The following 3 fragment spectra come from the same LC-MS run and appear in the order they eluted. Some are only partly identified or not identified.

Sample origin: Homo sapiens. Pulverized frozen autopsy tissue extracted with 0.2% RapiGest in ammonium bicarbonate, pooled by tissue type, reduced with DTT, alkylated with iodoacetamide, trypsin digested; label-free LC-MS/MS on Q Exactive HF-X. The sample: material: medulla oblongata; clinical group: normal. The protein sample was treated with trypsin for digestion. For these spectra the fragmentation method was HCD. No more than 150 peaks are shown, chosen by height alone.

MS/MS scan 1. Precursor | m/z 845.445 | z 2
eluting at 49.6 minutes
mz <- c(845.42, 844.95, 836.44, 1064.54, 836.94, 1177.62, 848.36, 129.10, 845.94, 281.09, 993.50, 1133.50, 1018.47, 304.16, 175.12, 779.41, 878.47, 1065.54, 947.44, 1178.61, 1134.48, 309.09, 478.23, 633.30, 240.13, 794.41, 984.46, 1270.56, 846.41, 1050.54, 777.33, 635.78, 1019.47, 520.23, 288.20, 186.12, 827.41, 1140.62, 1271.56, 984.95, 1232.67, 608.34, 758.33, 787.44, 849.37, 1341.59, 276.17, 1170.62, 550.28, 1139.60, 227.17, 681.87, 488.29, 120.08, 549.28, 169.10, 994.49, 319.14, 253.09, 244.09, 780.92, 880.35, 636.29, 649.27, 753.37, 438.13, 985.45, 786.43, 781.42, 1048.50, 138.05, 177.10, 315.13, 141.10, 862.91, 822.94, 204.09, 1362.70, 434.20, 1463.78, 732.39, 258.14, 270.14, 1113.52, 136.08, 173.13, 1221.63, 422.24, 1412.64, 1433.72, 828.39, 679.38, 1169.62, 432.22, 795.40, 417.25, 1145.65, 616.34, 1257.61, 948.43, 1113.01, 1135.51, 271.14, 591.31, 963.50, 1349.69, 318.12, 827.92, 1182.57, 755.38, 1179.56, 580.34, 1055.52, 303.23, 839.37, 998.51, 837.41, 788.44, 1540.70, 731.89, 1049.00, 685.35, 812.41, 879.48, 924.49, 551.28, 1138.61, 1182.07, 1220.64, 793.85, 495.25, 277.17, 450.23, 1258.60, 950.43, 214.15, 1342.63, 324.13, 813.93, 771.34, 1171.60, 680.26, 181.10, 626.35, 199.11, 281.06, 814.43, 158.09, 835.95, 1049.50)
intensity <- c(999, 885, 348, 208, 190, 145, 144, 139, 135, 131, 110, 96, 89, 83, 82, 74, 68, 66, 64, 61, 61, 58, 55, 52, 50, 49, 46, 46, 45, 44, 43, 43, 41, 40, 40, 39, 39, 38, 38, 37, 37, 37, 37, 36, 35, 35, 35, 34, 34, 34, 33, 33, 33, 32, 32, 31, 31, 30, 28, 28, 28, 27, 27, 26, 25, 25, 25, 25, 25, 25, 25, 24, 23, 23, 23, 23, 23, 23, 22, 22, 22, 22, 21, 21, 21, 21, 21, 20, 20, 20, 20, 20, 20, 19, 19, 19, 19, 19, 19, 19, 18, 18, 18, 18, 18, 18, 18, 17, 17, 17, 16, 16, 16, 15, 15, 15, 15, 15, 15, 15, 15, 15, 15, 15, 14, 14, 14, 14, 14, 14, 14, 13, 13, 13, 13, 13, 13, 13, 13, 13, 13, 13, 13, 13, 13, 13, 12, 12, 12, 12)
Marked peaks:
136.08	imm Y
158.09	y1-NH3
175.12	y1
199.11	a2
288.20	y2
417.25	y3
488.29	y4
495.25	b4-H2O
608.34	b5-H2O
616.34	y5
626.35	b5
679.38	b6-H2O
681.87	y11²⁺
732.39	y12²⁺
779.41	y6
780.92	y13²⁺
781.42	y13²⁺+i
794.41	b7-H2O
812.41	b7
836.44	prec-H2O²⁺
836.94	prec-H2O²⁺+i
878.47	y7
993.50	y8
1064.54	y9
1065.54	y9+i
1177.62	y10
1463.78	y12
Call: EPTK(+57.02)LADVYQAELR
Estimated confidence: likely

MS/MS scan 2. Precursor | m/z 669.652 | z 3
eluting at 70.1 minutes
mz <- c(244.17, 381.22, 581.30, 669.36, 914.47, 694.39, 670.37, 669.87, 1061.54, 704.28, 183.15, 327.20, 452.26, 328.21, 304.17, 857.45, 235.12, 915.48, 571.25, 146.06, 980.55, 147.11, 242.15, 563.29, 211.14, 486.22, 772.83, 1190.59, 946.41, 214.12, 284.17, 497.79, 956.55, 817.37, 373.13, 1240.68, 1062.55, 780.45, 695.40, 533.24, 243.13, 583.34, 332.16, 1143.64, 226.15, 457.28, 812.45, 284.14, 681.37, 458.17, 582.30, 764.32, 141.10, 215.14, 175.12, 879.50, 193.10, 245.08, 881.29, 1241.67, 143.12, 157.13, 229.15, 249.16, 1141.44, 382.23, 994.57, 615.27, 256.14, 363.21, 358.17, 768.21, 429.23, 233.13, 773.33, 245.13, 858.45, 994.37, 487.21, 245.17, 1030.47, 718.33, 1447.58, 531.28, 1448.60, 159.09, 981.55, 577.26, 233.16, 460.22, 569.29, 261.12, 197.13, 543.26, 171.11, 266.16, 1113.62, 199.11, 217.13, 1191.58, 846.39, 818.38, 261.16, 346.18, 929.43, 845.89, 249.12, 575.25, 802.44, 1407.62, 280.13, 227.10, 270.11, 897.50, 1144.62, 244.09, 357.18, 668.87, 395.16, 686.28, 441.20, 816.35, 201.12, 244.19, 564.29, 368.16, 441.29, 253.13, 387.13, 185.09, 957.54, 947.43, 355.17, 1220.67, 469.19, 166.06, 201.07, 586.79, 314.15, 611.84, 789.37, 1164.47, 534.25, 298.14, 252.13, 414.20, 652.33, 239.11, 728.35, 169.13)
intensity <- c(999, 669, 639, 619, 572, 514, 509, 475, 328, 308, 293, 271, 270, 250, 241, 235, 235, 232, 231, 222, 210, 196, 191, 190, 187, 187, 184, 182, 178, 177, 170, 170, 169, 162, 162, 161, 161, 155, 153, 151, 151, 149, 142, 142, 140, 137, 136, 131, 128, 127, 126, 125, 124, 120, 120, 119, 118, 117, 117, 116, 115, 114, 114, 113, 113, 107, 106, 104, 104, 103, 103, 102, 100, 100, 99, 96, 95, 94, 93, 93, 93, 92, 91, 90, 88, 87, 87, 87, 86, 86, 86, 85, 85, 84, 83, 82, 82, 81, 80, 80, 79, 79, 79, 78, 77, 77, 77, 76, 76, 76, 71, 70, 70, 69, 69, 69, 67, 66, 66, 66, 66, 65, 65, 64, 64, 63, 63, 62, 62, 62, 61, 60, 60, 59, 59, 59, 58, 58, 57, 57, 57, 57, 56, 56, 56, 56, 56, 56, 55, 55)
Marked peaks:
147.11	y1
159.09	imm W
266.16	y2-H2O
280.13	internal EAP-H2O
284.17	y2
298.14	internal EAP
304.17	a2
314.15	b2-H2O
332.16	b2
357.18	internal IQD
363.21	y3-H2O
368.16	internal FGY
373.13	internal QDE
381.22	y3
382.23	y3+i
429.23	y7²⁺
452.26	y4
460.22	b3
486.22	internal IQDE
531.28	y9²⁺
563.29	y5-H2O
575.25	b4
581.30	y5
582.30	y5+i
586.79	y10-H2O²⁺
652.33	y11²⁺
686.28	b5-H2O
694.39	y6
695.40	y6+i
704.28	b5
789.37	a6
817.37	b6
818.38	b6+i
857.45	y7
858.45	y7+i
914.47	y8
915.48	y8+i
946.41	b7
1061.54	y9
1062.55	y9+i
1190.59	y10
Call: W(+31.99)IQDEIEFGYIEAPHK
Estimated confidence: very likely
Elemental formula: C93H131N21O29
Explained intensity: 35%
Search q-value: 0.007
Protein's organism: Homo sapiens

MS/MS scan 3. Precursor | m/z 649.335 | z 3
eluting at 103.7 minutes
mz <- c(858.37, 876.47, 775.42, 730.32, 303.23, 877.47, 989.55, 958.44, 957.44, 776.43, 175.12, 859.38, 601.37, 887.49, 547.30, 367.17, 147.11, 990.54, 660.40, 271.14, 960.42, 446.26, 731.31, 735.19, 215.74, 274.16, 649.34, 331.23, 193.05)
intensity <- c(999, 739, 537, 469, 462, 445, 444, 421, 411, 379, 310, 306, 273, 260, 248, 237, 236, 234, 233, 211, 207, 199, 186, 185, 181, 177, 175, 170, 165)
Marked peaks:
147.11	y1
331.23	y3
367.17	b3
446.26	y4
547.30	y5
660.40	y6
730.32	b6
775.42	y7
776.43	y7+i
858.37	b7
859.38	b7+i
876.47	y8
877.47	y8+i
957.44	b8
989.55	y9
Call: (+57.02)-TAHSFEQVLTDITDAIK
Estimated confidence: toss-up
Lower-ranked matches: TAH(+57.02)SFEQVLTDITDAIK (long shot)
Positional isomers that this scan does not fully resolve.